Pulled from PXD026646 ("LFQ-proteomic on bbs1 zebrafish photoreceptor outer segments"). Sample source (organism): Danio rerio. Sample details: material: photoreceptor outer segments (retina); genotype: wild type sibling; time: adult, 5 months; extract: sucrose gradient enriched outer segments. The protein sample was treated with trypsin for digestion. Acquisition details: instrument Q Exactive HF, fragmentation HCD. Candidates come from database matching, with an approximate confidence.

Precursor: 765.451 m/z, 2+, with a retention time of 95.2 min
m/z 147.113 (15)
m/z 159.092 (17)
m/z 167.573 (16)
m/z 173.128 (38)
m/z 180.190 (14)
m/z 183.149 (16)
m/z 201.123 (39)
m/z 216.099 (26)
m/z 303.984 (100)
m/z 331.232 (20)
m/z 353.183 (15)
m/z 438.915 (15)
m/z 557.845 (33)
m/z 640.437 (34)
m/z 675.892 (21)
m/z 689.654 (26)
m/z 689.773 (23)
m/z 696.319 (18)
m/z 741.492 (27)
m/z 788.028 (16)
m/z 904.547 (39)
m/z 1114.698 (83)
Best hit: SLTNPLYTPIVALK (99%)
Modifications: none | Elemental formula: C72H120N16O20 | Bond coverage: 7 of 13 | Protein: Retinol dehydrogenase (rdh8b, F1QT23) | Protein positions: 257-270
Fragment assignments:
1114.698,y10
201.123,b2
904.547,y8
173.128,a2
640.437,y6
557.845,y10^2+
741.492,y7
216.099,int TN
331.232,y3
147.113,y1